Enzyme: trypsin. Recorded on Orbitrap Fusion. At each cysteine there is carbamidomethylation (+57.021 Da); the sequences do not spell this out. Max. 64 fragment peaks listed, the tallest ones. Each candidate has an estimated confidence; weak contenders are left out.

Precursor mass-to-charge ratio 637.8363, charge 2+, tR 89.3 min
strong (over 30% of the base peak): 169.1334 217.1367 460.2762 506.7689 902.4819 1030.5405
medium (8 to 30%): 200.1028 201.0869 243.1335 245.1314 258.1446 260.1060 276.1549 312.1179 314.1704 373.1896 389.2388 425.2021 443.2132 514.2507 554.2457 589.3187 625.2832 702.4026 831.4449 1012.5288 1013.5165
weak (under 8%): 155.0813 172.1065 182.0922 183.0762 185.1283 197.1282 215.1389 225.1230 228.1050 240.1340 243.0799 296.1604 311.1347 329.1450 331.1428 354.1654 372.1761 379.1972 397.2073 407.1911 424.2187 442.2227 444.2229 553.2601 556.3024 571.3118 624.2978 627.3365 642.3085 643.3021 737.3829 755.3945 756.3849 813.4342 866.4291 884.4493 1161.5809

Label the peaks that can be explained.
217.14	a2+
902.48	y8+
460.28	y4+
506.77	y9-H2O++
1030.54	y9+
1013.52	y9-NH3+
831.44	y7+
702.40	y6+
589.32	y5+
314.17	int. AEL
245.13	b2+
260.11	int. MQ
389.24	y3+
276.15	y2+
258.14	y2-H2O+
243.13	int. EL
373.19	b3+
443.21	int. AELE
200.10	int. QA
201.09	int. AE
1012.53	y9-H2O+
329.15	int. QAE
183.08	int. AE-H2O
1161.58	y10+
813.43	y7-H2O+
571.31	y5-H2O+
444.22	b4+
331.14	int. MQA
172.11	int. QA-CO
311.13	int. QAE-H2O
354.17	int. ELE-H2O
215.14	int. EL-CO
185.13	int. AL
372.18	int. ELE
225.12	int. EL-H2O
296.16	int. AEL-H2O

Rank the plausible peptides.
LMQAELEALEK (confidence 99%)

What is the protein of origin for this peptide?
Phosphoglycerate kinase (pgk, Q5LR94, Ruegeria pomeroyi), residues 170 to 180.